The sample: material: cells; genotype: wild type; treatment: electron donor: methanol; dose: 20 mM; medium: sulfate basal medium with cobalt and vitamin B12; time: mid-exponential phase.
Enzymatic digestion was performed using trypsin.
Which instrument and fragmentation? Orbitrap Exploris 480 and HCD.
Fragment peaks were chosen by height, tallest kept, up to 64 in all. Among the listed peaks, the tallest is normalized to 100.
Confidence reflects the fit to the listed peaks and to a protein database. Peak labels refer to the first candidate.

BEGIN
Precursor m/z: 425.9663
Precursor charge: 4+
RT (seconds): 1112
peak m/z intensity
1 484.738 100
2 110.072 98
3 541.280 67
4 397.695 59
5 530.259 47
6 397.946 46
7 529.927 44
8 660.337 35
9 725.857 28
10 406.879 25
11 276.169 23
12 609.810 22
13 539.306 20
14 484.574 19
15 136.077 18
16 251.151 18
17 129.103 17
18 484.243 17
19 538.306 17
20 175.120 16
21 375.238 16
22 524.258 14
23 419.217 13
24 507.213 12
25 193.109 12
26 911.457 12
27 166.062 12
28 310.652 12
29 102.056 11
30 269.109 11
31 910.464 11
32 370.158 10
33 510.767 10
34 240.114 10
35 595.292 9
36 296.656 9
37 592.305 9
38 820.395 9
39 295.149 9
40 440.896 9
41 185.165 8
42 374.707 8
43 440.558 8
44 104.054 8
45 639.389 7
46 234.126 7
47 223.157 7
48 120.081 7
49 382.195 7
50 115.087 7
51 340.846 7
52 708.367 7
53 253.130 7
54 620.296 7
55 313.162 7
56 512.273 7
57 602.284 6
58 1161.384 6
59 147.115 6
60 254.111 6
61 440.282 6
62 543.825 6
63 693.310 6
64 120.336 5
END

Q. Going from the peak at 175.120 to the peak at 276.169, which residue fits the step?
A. Subtraction gives 101.049, which matches the residue mass of threonine (T) (101.048).

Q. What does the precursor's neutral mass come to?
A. Subtract 1.00728 from the m/z and multiply the result by 4: 1699.836 Da.

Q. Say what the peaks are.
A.
| m/z | ion |
|---|---|
| 484.738 | y7++ |
| 110.072 | imm H |
| 541.280 | y8++ |
| 397.695 | y12++++ |
| 530.259 | y12+++ 13C |
| 397.946 | y12++++ 13C |
| 529.927 | y12+++ |
| 660.337 | y10++ |
| 725.857 | y11++ |
| 406.879 | y9+++ |
| 276.169 | y2 |
| 609.810 | y9++ |
| 484.574 | y11+++ 13C |
| 251.151 | b2 |
| 484.243 | y11+++ |
| 175.120 | y1 |
| 419.217 | y6++ |
| 507.213 | internal HMTH |
| 310.652 | b5++ |
| 102.056 | imm E |
| 269.109 | internal HM |
| 370.158 | internal HMT |
| 592.305 | a5 |
| 820.395 | y6-NH3 |
| 440.896 | y10+++ 13C |
| 440.558 | y10+++ |
| 104.054 | imm M |
| 223.157 | a2 |
| 120.081 | imm F |
| 382.195 | b3 |
| 620.296 | b5 |
| 602.284 | b5-H2O |

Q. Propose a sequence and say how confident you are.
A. LHMTHIMFREETR
Chance of being right: 99%
Not ruled out: none